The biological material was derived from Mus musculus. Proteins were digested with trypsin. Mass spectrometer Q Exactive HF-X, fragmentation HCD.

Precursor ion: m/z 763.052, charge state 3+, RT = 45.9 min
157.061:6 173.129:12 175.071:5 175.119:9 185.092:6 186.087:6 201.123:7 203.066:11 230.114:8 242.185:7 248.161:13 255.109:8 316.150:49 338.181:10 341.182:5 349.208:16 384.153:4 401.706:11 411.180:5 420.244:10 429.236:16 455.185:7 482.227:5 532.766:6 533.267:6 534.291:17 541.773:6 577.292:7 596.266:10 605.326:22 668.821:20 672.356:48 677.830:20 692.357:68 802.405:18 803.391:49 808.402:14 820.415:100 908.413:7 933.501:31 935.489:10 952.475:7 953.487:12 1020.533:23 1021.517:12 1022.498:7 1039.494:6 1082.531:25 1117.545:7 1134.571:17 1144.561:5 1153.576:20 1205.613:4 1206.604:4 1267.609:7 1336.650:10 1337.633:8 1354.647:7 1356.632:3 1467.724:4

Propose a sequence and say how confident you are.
{"SDILKDPPSEANSIQSANATTK": "99%"}

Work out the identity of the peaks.
820.42  y(8)
692.36  y(7)
803.39  y(8)-NH3
316.15  b(3)
672.36  b(6)
933.50  y(9)
1082.53  b(10)
1020.53  y(10)
605.33  y(6)
677.83  b(13)^2
1153.58  b(11)
668.82  b(13)-H2O^2
802.41  y(8)-H2O
1134.57  y(11)
534.29  y(5)
429.24  b(4)
349.21  y(3)
808.40  y(16)^2
248.16  y(2)
953.49  b(9)
173.13  int SI-CO
401.71  y(8)-H2O^2
203.07  b(2)
935.49  b(9)-H2O
420.24  y(4)
596.27  int PPSEAN
1336.65  b(13)-H2O
1337.63  b(13)-NH3
1267.61  b(12)
242.19  int LK
201.12  int SI
1354.65  b(13)
577.29  b(11)^2
1117.55  y(11)-NH3
541.77  b(10)^2
533.27  b(10)-H2O^2 iso1
532.77  b(10)-H2O^2
186.09  int AN
185.09  int PS
341.18  int KDP
482.23  int PPSEA
175.07  a(2)
1467.72  b(14)
1205.61  y(12)